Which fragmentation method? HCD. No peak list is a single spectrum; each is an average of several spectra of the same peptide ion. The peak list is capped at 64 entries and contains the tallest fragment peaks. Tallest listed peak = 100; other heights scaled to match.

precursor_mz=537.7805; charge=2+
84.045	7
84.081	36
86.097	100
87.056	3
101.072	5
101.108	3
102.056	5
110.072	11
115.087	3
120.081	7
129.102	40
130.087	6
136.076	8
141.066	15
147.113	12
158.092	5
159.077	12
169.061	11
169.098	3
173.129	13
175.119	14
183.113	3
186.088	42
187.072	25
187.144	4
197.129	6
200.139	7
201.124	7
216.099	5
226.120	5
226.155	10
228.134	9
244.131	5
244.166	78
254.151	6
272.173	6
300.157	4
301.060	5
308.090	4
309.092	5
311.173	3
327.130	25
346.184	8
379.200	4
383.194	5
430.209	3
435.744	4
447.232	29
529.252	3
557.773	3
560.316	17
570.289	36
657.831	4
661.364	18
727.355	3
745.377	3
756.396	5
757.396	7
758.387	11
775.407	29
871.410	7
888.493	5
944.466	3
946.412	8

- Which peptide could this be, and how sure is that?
  GEINTITGNR (99%)

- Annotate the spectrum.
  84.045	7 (Imm-E-H2O)
84.081	36 (unknown)
86.097	100 (Imm-L/I)
87.056	3 (Imm-N)
101.072	5 (unknown)
101.108	3 (unknown)
102.056	5 (Imm-E)
110.072	11 (unknown)
115.087	3 (unknown)
120.081	7 (unknown)
129.102	40 (unknown)
130.087	6 (unknown)
136.076	8 (unknown)
141.066	15 (unknown)
147.113	12 (unknown)
158.092	5 (y1-NH3)
159.077	12 (a2)
169.061	11 (b2-H2O)
169.098	3 (unknown)
173.129	13 (unknown)
175.119	14 (y1)
183.113	3 (unknown)
186.088	42 (unknown)
187.072	25 (b2)
187.144	4 (unknown)
197.129	6 (unknown)
200.139	7 (unknown)
201.124	7 (unknown)
216.099	5 (unknown)
226.120	5 (unknown)
226.155	10 (unknown)
228.134	9 (unknown)
244.131	5 (unknown)
244.166	78 (unknown)
254.151	6 (unknown)
272.173	6 (unknown)
300.157	4 (b3)
301.060	5 (unknown)
308.090	4 (unknown)
309.092	5 (unknown)
311.173	3 (unknown)
327.130	25 (unknown)
346.184	8 (y3)
379.200	4 (y7-H2O^2)
383.194	5 (unknown)
430.209	3 (y4-NH3)
435.744	4 (y8-H2O^2)
447.232	29 (y4)
529.252	3 (unknown)
557.773	3 (unknown)
560.316	17 (y5)
570.289	36 (unknown)
657.831	4 (unknown)
661.364	18 (y6)
727.355	3 (unknown)
745.377	3 (unknown)
756.396	5 (unknown)
757.396	7 (y7-H2O)
758.387	11 (y7-NH3)
775.407	29 (y7)
871.410	7 (unknown)
888.493	5 (y8)
944.466	3 (unknown)
946.412	8 (unknown)

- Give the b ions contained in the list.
  b2 and b3.